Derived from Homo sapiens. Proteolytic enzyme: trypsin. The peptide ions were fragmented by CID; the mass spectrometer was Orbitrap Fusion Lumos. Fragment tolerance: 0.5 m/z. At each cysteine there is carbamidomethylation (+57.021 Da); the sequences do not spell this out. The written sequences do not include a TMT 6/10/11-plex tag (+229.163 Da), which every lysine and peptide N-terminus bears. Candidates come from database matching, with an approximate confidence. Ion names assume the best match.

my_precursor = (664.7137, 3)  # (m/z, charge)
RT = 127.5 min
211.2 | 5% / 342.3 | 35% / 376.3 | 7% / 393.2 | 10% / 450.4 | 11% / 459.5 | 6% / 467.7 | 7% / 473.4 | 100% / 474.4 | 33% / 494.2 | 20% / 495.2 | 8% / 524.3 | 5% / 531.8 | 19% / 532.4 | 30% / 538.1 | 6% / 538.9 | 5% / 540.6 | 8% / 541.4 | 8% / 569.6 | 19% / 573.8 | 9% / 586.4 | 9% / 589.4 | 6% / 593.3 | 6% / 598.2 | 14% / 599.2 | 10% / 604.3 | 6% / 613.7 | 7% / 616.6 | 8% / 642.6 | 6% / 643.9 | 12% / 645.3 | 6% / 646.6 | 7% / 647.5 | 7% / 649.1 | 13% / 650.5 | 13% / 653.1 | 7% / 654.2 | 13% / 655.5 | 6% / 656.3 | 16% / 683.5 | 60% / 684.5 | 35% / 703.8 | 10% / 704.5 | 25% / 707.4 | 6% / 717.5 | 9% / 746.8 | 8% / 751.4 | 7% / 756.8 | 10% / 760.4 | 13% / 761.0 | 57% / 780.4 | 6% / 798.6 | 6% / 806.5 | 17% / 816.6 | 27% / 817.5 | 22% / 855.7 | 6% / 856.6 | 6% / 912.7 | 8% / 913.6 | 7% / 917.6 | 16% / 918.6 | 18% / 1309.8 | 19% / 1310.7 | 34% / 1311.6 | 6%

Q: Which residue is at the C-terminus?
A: Lysine (K).

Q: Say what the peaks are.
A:
m/z 342.3: y4++
m/z 376.3: y1
m/z 473.4: y2
m/z 474.4: y2 M+1
m/z 531.8: b7-H2O++
m/z 569.6: b8++
m/z 586.4: y3 or b3-H2O
m/z 598.2: b9++
m/z 604.3: b3
m/z 646.6: b10-H2O++
m/z 655.5: b10++
m/z 683.5: y4
m/z 684.5: y4 M+1
m/z 703.8: b11++
m/z 717.5: b4
m/z 751.4: b12-H2O++
m/z 760.4: b12++
m/z 816.6: b5
m/z 855.7: y6
m/z 912.7: y7
m/z 917.6: b6
m/z 1309.8: b10

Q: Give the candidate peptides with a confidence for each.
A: {"M[Oxidation]QVLVTYGGDPIPK": 0.99}

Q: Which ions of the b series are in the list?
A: b3, b4, b5, b6, b8, b9, b10, b11 and b12.